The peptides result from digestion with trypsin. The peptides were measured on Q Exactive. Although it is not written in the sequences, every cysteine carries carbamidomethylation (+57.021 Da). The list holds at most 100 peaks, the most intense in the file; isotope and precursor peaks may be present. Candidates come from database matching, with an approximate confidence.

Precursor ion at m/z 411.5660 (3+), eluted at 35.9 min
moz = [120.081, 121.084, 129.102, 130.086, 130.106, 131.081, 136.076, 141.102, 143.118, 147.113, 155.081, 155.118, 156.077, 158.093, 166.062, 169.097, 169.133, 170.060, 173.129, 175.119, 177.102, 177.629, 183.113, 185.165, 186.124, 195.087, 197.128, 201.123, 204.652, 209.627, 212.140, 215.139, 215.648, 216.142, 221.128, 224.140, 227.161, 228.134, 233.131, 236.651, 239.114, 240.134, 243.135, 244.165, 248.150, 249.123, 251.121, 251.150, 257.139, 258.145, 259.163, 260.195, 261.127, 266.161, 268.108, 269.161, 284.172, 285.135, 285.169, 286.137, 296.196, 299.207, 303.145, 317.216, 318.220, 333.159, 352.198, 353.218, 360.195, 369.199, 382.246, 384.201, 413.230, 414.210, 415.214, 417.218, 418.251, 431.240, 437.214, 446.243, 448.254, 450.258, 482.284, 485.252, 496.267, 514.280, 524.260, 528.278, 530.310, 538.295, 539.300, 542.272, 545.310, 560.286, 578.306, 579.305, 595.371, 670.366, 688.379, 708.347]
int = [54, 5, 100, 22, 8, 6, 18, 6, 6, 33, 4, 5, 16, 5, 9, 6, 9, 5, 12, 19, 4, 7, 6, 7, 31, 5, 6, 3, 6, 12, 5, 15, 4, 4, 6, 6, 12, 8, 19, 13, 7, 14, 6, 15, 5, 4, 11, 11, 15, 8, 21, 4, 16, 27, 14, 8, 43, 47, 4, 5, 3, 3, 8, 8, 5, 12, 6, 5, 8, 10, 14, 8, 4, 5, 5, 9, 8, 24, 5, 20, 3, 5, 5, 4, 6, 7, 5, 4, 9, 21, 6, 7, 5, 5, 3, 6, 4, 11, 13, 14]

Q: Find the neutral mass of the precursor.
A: The expression (m/z − 1.00728) × 3 evaluates to 1231.676 Da.

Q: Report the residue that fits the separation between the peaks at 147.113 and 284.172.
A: The match is histidine (H): gap 137.059, residue mass 137.059.

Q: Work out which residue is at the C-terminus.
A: K, lysine.

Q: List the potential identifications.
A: GKM(ox)LVGTVFHK
Posterior probability: 99%
Close rivals: none found

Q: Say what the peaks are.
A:
120.08: imm. F
121.08: imm. F 13C
129.10: y1-18
130.09: y1-17
130.11: y1-18 13C
147.11: y1
169.10: b2-17
186.12: b2
240.13: int(VGT-18)
258.15: int(VGT)
266.16: y2-18
269.16: b3-64
284.17: y2
333.16: b3
352.20: b7(2+)
360.20: int(M(ox)LV)
382.25: b4-64
384.20: int(VFH)
413.23: y3-18
414.21: y3-17
417.22: int(M(ox)LVG)
418.25: a4
431.24: y3
446.24: b4
485.25: int(TVFH)
530.31: y4
545.31: b5
670.37: y6-18
688.38: y6